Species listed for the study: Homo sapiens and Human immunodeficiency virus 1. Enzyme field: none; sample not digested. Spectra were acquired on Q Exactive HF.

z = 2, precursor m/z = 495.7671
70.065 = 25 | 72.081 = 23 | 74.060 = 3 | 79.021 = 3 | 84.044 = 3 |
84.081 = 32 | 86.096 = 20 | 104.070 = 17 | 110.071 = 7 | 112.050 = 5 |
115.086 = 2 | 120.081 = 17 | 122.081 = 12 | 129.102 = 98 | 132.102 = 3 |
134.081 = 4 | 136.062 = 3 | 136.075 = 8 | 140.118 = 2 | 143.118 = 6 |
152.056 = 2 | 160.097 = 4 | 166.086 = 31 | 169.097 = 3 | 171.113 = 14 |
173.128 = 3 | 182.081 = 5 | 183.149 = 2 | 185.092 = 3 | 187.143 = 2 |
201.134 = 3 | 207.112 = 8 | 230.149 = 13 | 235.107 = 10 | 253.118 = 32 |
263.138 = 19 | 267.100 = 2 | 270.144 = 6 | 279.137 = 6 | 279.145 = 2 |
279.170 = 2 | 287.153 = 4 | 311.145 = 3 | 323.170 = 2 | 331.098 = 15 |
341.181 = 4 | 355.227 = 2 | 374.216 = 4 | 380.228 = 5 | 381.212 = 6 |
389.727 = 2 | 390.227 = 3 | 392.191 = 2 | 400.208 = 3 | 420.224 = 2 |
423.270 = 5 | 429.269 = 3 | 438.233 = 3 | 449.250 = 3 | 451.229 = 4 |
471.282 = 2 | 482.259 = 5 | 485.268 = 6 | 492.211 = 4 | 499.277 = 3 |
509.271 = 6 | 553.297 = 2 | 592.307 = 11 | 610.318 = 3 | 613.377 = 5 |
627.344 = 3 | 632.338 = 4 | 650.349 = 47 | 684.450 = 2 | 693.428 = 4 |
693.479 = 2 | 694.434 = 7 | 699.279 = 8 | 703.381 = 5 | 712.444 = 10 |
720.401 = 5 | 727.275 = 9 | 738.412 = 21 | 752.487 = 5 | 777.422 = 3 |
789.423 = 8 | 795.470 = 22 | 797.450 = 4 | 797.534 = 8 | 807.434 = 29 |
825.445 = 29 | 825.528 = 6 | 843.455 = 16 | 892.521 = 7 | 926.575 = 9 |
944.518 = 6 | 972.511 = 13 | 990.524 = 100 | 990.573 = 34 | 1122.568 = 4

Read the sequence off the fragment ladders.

Since the precursor at m/z 495.7671 has charge 2+, its neutral mass is 989.520 Da.

y series | from C-terminus | start H2O + H+ (19.018):
y1 166.086: +147.068 = F
y2 253.118: +87.032 = S
y3 381.212: +128.094 = K
y4 482.259: +101.047 = T
y5 553.297: +71.038 = A
y6 650.349: +97.052 = P
Remaining mass between the last y ion and MH+: 340.18 = an unresolved gap

Start at 1.007 (a proton) and follow the b series from the N-terminus:
b? 341.181: +340.174 = an unresolved gap
b? 438.233: +97.052 = P
b? 509.271: +71.038 = A
b? 610.318: +101.047 = T
b? 738.412: +128.094 = K
b? 825.445: +87.033 = S
MH+ minus water minus the last b ion: 147.07 = F

The steps fix (340.174 Da)PATKSF, where a mass stands for residues that they leave open.

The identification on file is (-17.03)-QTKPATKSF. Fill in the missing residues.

- (-17.03)-QTK: calculated 340.175, observed 340.174
Peptide mass: 989.518 Da (calculated).

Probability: 0.99
Ions assigned: 166.086 y(1), 253.118 y(2), 381.212 y(3), 482.259 y(4), 553.297 y(5), 650.349 y(6), 389.727 y(7)²⁺, 341.181 b(3), 438.233 b(4), 509.271 b(5), 610.318 b(6), 738.412 b(7), 825.445 b(8), 235.107 y(2)-H2O, 632.338 y(6)-H2O, 323.170 b(3)-H2O, 420.224 b(4)-H2O, 592.307 b(6)-H2O, 720.401 b(7)-H2O, 807.434 b(8)-H2O, 84.044 a(1), 185.092 a(2), 797.450 a(8), 990.524 parent, 270.144 int(PAT), 485.268 int(PATKS), 70.065 P immonium, 74.060 T immonium, 84.081 K-NH3 immonium, 120.081 F immonium